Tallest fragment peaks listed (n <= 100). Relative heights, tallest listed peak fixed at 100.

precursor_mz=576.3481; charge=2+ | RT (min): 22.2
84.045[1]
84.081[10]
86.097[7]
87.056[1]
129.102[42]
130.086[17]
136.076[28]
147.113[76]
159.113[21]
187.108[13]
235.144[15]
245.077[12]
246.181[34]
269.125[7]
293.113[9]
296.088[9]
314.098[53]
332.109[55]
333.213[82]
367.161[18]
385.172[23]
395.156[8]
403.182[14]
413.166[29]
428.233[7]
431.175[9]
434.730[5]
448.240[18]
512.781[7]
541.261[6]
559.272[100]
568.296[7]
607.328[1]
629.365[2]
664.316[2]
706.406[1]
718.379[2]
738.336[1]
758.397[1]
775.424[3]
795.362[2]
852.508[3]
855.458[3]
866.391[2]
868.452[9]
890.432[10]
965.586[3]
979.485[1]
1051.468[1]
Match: SVLNNKHIVK (prob. 90%)
Chemical formula: C51H90N16O14
Share of listed intensity explained: 29%
Backbone bonds with an ion: 4 of 9
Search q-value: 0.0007
Source protein: A-kinase anchor protein 8 (Akap8, Q9DBR0)
Neutral mass: 1150.682 Da
Order not fixed by the main ion series: S1-V2, N4-I8
Ion assignments:
84.081,imm K-NH3
86.097,imm L/I
87.056,imm N
129.102,y1-H2O
130.086,y1-NH3
147.113,y1
159.113,a2
187.108,b2
246.181,y2
775.424,b7-H2O
852.508,y7
965.586,y8

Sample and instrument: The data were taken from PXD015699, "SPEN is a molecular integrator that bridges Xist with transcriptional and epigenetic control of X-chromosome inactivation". In terms of species, the sample is from Mus musculus. Sample conditions: material: nuclear extract; extract: GFP-trap immunoprecipitate. The digestion used trypsin. The instrument in this experiment was Q Exactive HF-X; ions were fragmented by HCD.